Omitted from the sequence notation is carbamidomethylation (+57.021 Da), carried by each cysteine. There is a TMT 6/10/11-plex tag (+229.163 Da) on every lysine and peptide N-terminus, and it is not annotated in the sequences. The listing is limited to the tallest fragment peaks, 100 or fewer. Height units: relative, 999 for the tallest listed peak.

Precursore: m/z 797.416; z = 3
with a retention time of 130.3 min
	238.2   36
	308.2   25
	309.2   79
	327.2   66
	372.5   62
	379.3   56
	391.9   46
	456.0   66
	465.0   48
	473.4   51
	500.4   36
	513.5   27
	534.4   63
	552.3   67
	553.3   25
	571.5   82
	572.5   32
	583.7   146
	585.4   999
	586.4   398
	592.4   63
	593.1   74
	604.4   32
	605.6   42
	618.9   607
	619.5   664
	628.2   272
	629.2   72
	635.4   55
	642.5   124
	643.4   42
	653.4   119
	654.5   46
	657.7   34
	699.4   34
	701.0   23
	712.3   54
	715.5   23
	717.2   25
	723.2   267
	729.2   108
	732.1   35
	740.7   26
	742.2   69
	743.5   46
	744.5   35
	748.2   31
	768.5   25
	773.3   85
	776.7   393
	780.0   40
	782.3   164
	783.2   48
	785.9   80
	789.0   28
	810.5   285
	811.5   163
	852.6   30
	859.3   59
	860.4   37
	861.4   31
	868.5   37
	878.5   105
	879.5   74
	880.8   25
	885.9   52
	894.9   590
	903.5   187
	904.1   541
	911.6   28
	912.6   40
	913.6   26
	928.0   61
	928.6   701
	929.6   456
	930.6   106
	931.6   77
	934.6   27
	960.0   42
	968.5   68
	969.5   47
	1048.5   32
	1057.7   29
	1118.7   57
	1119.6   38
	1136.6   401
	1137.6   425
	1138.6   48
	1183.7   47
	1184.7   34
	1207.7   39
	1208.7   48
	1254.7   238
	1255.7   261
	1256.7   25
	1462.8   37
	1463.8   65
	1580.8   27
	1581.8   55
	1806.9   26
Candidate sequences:
1) GAAAAATGQPGTAPAGTPGAPPLAGM: 90%
Calculated monoisotopic mass: 2389.2263 Da
Share of listed intensity explained: 47%
Cleavages seen: 10 of 25
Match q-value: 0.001
Protein match: Transcription intermediary factor 1-beta (TRIM28, Q13263)
Location: 525-550
Residues whose order the peaks leave open: G1-A4, G8-Q9, P10-T12, P14-A15, G16-T17, P18-A20, P21-M26
Peak identities: 585.4 y6, 810.5 y9, 968.5 y11, 1136.6 y13, 1207.7 y14, 1462.8 y17, 500.4 b4, 571.5 b5, 642.5 b6, 743.5 b7, 928.6 b9, 1183.7 b12, 1254.7 b13, 628.2 b13^2, 1580.8 b17, 903.5 b20^2, 1118.7 y13-H2O, 618.9 b13-H2O^2, 782.3 b17-H2O^2, 715.5 a7, 572.5 b5 M+1, 586.4 y6 M+1, 643.4 b6 M+1, 811.5 y9 M+1, 929.6 b9 M+1, 969.5 y11 M+1, 1119.6 y13-H2O M+1, 1184.7 b12 M+1

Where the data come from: The origin of the sample is Homo sapiens. Experimental condition: run type: fraction series; strain: Jurkat; material: cells; health: T-cell acute lymphoblastic leukemia cell line; time: 4 hours; tmt channels: vehicle (DMSO) x3, ALV1 1 µM, ALV2 1 µM; fraction: 22. For digestion, trypsin was used. Fragmentation by CID; spectra measured on Orbitrap Fusion Lumos. Fragment m/z values are accurate only to about 0.5.